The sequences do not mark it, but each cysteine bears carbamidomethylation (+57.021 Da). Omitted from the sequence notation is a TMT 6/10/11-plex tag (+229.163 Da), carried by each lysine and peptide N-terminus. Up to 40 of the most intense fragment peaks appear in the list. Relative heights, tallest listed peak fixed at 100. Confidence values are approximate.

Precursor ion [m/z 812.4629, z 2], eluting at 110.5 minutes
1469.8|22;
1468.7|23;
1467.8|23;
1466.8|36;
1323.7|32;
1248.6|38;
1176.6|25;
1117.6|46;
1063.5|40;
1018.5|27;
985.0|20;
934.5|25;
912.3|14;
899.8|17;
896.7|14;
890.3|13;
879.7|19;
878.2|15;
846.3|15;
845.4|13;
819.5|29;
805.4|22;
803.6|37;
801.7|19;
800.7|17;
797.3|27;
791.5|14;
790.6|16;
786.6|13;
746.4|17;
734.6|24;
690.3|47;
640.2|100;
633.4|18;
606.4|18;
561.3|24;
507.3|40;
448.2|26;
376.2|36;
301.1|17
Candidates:
#1 AFLEEAQVMK	0.99
Mods: only the fixed ones | Molecular formula: C68[13C]8H124N14[15N]2O20S | Error: +0.3 ppm | Share of listed intensity explained: 55% | Bonds covered: 9 of 9 | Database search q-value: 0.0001 | Protein match: Tyrosine-protein kinase Fgr (FGR, P09769) | Protein's organism: Homo sapiens | Observed mass: 1622.911 Da
Peaks accounted for: 376.2 (y(1)); 507.3 (y(2)); 606.4 (y(3)); 734.6 (y(4)); 805.4 (y(5)); 934.5 (y(6)); 1063.5 (y(7)); 1176.6 (y(8)); 1323.7 (y(9)); 301.1 (b(1)); 448.2 (b(2)); 561.3 (b(3)); 690.3 (b(4)); 819.5 (b(5)); 890.3 (b(6)); 1018.5 (b(7)); 1117.6 (b(8)); 1248.6 (b(9)); 803.6 (precursor-18^2)

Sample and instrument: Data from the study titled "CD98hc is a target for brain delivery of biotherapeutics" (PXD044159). The biological source of the sample is Homo sapiens. Cleavage enzyme: trypsin. Instrument = Orbitrap Fusion; fragmentation = CID. MS2 resolution: low (0.5 m/z tolerance).